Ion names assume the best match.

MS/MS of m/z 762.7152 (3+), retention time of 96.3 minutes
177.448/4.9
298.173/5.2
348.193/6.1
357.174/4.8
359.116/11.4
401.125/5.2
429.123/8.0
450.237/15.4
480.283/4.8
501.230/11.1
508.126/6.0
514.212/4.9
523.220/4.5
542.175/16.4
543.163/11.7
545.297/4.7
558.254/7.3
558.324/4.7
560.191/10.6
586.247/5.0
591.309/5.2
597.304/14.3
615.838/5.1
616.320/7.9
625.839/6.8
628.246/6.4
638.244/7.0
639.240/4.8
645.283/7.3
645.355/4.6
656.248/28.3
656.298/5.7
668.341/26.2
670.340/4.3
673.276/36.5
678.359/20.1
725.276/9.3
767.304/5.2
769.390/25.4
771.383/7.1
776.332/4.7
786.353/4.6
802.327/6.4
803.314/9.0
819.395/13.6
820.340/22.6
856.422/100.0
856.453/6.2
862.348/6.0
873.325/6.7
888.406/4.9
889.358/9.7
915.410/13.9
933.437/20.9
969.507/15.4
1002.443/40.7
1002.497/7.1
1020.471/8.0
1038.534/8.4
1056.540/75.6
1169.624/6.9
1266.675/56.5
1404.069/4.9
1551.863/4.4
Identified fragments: 348.19 (internal FLS) | 357.17 (internal ENI) | 429.12 (b4-17) | 450.24 (y4) | 542.18 (b5-18) | 543.16 (b5-17) | 560.19 (b5) | 597.30 (y5) | 645.28 (a6) | 656.25 (b6-17) | 668.34 (y6) | 673.28 (b6) | 769.39 (y7) | 802.33 (b7-18) | 803.31 (b7-17) | 820.34 (b7) | 856.42 (y8) | 915.41 (b8-18) | 933.44 (b8) | 969.51 (y9) | 1002.44 (b9-18) | 1020.47 (b9) | 1038.53 (y10-18) | 1056.54 (y10) | 1169.62 (y11) | 1266.68 (y12)
Peptide call: SNDENIFLSPISISTAFAMTK - medium, 80%; or SNDENLFLSPISISTAFAMTK - very low, 20%
Mass alone cannot separate the I and L versions.
Neutral mass: 2285.124 Da

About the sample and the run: The digestion used trypsin. Acquired on timsTOF Pro.